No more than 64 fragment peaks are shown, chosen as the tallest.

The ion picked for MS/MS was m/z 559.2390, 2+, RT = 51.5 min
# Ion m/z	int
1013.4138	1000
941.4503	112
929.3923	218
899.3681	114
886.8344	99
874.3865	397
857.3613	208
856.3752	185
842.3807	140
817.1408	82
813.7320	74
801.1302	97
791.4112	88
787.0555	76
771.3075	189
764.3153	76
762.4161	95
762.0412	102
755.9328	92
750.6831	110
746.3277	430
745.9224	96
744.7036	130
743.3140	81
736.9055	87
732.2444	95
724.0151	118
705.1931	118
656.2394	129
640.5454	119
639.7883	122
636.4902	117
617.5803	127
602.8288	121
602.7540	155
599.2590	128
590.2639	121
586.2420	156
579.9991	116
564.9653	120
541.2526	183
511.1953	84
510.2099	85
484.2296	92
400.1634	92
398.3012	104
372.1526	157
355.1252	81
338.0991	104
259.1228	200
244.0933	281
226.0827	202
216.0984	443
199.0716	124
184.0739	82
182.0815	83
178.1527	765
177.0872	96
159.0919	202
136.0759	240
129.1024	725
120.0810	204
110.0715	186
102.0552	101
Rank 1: NEQFDHWAA 99%
Molecular formula: C50H64N14O16; Matched intensity: 35%; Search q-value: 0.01; Protein: ATP-dependent DNA helicase Q4 (RECQL4, O94761); Position in protein: 406-414; Measured neutral mass: 1116.463 Da
Annotation: {"immonium E": 102.0552, "immonium H": 110.0715, "immonium F": 120.0810, "immonium W": 159.0919, "a2": 216.0984, "b2-H2O": 226.0827, "b2": 244.0933, "b3-NH3": 355.1252, "b3": 372.1526, "internal-FDH": 400.1634, "y4": 484.2296, "internal-DHWA": 510.2099, "internal-FDHW": 586.2420, "y5": 599.2590, "a6": 743.3140, "y6": 746.3277, "b6": 771.3075, "y7-H2O": 856.3752, "y7-NH3": 857.3613, "y7": 874.3865}

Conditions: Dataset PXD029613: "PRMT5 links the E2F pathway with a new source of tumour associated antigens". Sample from Homo sapiens. Recorded for this sample: strain: HCT116; material: colon cancer cells. No enzymatic digestion preceded the measurement of these peptides. Source instrument: Orbitrap Fusion Lumos.